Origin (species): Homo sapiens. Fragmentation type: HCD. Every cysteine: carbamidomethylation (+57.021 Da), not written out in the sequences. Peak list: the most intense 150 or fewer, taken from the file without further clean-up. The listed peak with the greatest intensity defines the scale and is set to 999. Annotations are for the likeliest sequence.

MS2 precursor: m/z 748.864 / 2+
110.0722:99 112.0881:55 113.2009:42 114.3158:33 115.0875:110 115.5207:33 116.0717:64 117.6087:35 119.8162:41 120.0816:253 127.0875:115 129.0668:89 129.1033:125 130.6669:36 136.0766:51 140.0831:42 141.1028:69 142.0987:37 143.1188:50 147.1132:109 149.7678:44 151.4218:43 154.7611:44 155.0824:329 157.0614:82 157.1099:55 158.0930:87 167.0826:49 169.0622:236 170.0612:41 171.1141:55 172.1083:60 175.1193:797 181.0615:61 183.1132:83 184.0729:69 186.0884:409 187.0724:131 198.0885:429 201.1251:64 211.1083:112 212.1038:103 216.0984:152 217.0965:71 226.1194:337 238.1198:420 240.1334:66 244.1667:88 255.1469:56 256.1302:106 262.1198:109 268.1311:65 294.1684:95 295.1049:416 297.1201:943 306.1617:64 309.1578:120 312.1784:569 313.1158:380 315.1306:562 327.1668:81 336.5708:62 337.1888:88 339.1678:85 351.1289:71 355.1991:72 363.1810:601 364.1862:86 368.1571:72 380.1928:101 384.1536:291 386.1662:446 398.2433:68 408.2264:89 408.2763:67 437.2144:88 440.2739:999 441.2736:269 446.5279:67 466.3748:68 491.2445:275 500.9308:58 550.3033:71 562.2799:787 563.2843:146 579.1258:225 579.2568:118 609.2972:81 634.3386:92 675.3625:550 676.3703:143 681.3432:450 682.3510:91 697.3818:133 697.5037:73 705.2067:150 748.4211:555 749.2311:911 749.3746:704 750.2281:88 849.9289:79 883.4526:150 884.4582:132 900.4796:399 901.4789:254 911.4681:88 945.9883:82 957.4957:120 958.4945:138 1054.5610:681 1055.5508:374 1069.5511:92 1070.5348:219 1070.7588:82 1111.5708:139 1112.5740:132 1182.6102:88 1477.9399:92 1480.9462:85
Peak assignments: 175.12: y1, 306.16: y2, 363.18: y3, 491.24: y4, 562.28: y5, 675.36: y6, 900.48: y8, 957.50: y9, 1054.56: y10, 1111.57: y11, 1182.61: y12, 187.07: b2, 315.13: b3, 386.17: b4, 157.11: y1-H2O, 158.09: y1-NH3, 883.45: y8-NH3, 169.06: b2-H2O, 297.12: b3-H2O, 368.16: b4-H2O, 579.26: b7-H2O, 212.10: int. GPG, 226.12: int. AGP, 309.16: int. GPGP, 380.19: int. PGPQ, 112.09: immonium R-NH3, 364.19: y3 iso1, 563.28: y5 iso1, 676.37: y6 iso1, 884.46: y8-NH3 iso1, 901.48: y8 iso1, 958.49: y9 iso1, 1112.57: y11 iso1
Peptide matches:
  [Acetyl]-GSQAGPGPQLAQGMR (prob. 90%)
Modified residues: acetylation on the N-terminus
Chemical formula: C61H101N21O21S
Theoretical neutral mass: 1495.7202 Da
Organism: Homo sapiens
Observed mass: 1495.713 Da
Stretches of unproven order: G1-S2, P8-Q9